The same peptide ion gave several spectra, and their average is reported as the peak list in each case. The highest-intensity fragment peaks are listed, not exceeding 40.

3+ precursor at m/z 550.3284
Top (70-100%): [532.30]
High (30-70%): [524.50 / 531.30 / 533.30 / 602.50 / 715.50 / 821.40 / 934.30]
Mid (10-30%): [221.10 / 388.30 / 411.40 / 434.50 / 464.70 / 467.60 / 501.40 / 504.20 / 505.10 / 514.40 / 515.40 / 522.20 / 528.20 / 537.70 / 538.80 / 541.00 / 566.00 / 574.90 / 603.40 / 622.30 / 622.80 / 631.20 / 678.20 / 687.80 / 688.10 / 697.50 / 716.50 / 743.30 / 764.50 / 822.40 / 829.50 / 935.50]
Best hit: YIM(+15.99)LGGLGLLTLIQK - almost certain, 99%
Mods: oxidation on M3 | Elemental formula: C77H133N17O20S | Bonds covered: 7 of 14 | Organism: Schizosaccharomyces pombe | Order not fixed by the main ion series: Y1-L7, Q14-K15
Peak assignments: {"y3": 388.30, "b8^2": 411.40, "y8-H2O^2": 434.50, "y4": 501.40, "b10^2": 524.50, "b11-H2O^2": 566.00, "b11^2": 574.90, "y5": 602.50, "y5 iso1": 603.40, "b13^2": 688.10, "y6-H2O": 697.50, "y6": 715.50, "y6 iso1": 716.50, "b7": 764.50, "b8": 821.40, "b8 iso1": 822.40, "b9": 934.30}

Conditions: The sample derives from Schizosaccharomyces pombe. Fragmentation was carried out by CID. Expect fragment mass errors of up to 0.5 m/z.